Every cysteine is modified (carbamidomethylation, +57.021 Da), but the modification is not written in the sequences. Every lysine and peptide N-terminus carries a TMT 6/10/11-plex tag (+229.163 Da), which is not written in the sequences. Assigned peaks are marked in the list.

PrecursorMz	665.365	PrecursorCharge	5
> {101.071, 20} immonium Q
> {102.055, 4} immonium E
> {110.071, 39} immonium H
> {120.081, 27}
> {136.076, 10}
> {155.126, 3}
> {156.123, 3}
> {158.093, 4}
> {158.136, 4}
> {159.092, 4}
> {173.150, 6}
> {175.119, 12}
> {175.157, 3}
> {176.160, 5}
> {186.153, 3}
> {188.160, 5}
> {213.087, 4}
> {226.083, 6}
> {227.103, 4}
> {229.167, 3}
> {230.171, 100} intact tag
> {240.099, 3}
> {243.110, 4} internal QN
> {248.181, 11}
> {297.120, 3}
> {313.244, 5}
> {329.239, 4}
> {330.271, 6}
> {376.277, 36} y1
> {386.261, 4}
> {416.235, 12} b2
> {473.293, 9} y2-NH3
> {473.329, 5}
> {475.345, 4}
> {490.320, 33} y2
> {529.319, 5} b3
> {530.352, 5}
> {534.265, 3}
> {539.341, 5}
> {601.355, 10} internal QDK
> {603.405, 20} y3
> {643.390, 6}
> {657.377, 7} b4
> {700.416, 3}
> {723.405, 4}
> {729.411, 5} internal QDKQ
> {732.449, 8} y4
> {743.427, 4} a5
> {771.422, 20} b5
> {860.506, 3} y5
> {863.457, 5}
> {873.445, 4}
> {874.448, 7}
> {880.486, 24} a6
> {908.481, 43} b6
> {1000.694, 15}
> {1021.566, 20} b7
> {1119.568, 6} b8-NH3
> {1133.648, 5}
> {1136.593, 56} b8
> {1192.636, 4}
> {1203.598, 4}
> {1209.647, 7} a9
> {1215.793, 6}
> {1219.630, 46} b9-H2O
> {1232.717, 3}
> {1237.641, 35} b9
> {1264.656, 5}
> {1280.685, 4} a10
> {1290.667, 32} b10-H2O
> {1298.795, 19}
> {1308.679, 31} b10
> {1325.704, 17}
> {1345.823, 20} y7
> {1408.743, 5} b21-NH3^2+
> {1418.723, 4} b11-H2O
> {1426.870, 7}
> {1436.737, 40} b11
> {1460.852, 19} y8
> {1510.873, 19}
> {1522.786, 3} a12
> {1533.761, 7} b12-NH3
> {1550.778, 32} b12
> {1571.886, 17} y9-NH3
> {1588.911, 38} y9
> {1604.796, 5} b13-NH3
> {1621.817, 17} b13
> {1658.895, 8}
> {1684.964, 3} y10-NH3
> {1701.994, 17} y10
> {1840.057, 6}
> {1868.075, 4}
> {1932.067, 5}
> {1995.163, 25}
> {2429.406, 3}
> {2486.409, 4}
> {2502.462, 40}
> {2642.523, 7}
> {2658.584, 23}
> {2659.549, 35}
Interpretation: ADLQNHLDTAQNALQDKQQELNK
Est. probability: 0.99
Modified residues: only the fixed ones; Elemental formula: C133[13C]12H239N38[15N]3O47; Monoisotopic mass: 3321.7886 Da; Bond coverage: 20 of 22; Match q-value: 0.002; Taxon: Homo sapiens

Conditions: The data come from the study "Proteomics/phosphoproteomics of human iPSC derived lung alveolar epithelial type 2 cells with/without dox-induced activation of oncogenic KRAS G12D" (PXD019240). The origin of the sample is Homo sapiens. The sample: strain: iPSC line with NKX2-1 GFP and SFTPC tdTomato reporters; material: iPSC-derived alveolar epithelial type 2 cells; genotype: doxycycline-inducible KRAS G12D in AAVS1; extract: whole proteome; tmt mix: doxycycline vs vehicle. The proteins underwent trypsin digestion. MS/MS acquired on Q Exactive HF-X. Fragment peaks have been charge-reduced to 1+ wherever their charge could be determined.